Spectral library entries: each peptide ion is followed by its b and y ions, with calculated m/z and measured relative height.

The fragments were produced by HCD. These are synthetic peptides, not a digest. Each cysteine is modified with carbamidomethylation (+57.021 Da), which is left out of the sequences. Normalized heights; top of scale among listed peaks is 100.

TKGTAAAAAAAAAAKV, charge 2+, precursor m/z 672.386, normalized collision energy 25
230.150 / 82 b2
246.181 / 45 y2
287.171 / 8 b3
317.218 / 20 y3
388.219 / 14 b4
388.255 / 9 y4
443.243 / 10 b11^2+
459.256 / 19 b5
478.762 / 22 b12^2+
514.280 / 22 b13^2+
530.293 / 26 b6
549.799 / 8 b14^2+
601.330 / 30 b7
613.846 / 41 b15^2+
621.862 / 22 y15^2+
743.441 / 40 y9
814.478 / 47 y10
885.515 / 47 y11
956.552 / 45 y12
1027.553 / 27 b13
1057.600 / 11 y13
1098.590 / 61 b14
1114.621 / 100 y14

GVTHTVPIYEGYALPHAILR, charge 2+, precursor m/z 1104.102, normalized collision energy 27
175.119 / 6 y1
288.203 / 4 y2
395.204 / 11 b4
401.287 / 2 y3
472.324 / 2 y4
496.251 / 32 b5
595.320 / 73 b6
609.383 / 1 y5
692.373 / 1 b7
706.436 / 22 y6
805.457 / 5 b8
806.946 / 4 y14^2+
819.520 / 5 y7
890.557 / 4 y8
907.004 / 1 y16^2+
968.520 / 3 b9
975.533 / 13 y17^2+
1017.046 / 2 b19^2+
1026.057 / 9 y18^2+
1053.620 / 1 y9
1075.591 / 1 y19^2+
1097.563 / 6 b10
1110.642 / 12 y10
1239.684 / 6 y11
1317.647 / 2 b12
1388.684 / 3 b13
1402.748 / 8 y12
1501.769 / 7 b14
1515.832 / 2 y13
1612.885 / 100 y14
1711.953 / 10 y15
1813.001 / 6 y16

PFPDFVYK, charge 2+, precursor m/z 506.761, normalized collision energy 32
147.113 / 11 y1
245.128 / 28 b2
310.176 / 17 y2
384.700 / 13 y6^2+
409.245 / 6 y3
458.234 / 3 y7^2+
556.313 / 15 y4
604.277 / 2 b5
671.340 / 7 y5
703.345 / 1 b6
768.393 / 100 y6
915.461 / 15 y7

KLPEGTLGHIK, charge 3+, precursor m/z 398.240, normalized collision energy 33
147.113 / 26 y1
199.132 / 6 y3^2+
227.642 / 5 y4^2+
242.186 / 21 b2
260.197 / 32 y2
284.184 / 10 y5^2+
334.708 / 2 y6^2+
339.239 / 6 b3
363.219 / 3 y7^2+
397.256 / 23 y3
454.277 / 100 y4
467.261 / 21 b9^2+
468.282 / 6 b4
476.267 / 23 y9^2+
525.303 / 10 b5
567.361 / 48 y5
626.351 / 10 b6
668.409 / 11 y6
725.430 / 47 y7
854.473 / 32 y8
933.515 / 3 b9
951.526 / 3 y9

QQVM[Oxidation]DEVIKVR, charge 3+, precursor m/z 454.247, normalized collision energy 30
175.119 / 35 y1
257.124 / 8 b2
258.187 / 18 y4^2+
274.187 / 33 y2
307.721 / 19 y5^2+
372.242 / 20 y6^2+
402.282 / 86 y3
429.756 / 36 y7^2+
503.273 / 75 y8^2+
515.366 / 100 y4
552.808 / 38 y9^2+
614.435 / 39 y5
743.477 / 15 y6
747.298 / 2 b6
858.504 / 37 y7
1005.540 / 3 y8

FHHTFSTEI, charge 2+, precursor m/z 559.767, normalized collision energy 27
132.102 / 75 y1
261.145 / 20 y2
285.135 / 21 b2
335.658 / 10 b5^2+
362.192 / 9 y3
379.174 / 12 b6^2+
422.194 / 26 b3
429.698 / 35 b7^2+
449.224 / 7 y4
494.220 / 100 b8^2+
523.241 / 24 b4
670.310 / 41 b5
757.342 / 31 b6
834.399 / 6 y7
858.389 / 28 b7
987.432 / 79 b8

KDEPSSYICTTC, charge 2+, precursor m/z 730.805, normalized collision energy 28
179.048 / 100 y1
244.129 / 4 b2
280.096 / 71 y2
373.172 / 16 b3
381.144 / 15 y3
404.180 / 2 b7^2+
460.722 / 5 b8^2+
470.225 / 1 b4
540.737 / 2 b9^2+
541.174 / 23 y4
557.257 / 5 b5
591.261 / 1 b10^2+
644.289 / 9 b6
654.259 / 6 y5
807.352 / 26 b7
817.322 / 2 y6
920.436 / 44 b8
1080.467 / 18 b9
1088.439 / 5 y9
1181.514 / 15 b10
1282.562 / 12 b11

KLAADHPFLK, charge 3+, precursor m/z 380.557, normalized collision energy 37
147.113 / 93 y1
242.186 / 23 b2
252.663 / 14 y4^2+
260.197 / 84 y2
313.223 / 5 b3
318.677 / 5 b6^2+
321.192 / 7 y5^2+
378.706 / 5 y6^2+
384.261 / 5 b4
407.265 / 45 y3
414.224 / 5 y7^2+
449.743 / 5 y8^2+
499.287 / 16 b5
504.318 / 100 y4
636.346 / 23 b6
641.377 / 11 y5
756.404 / 9 y6
827.441 / 7 y7
880.468 / 2 b8
898.478 / 9 y8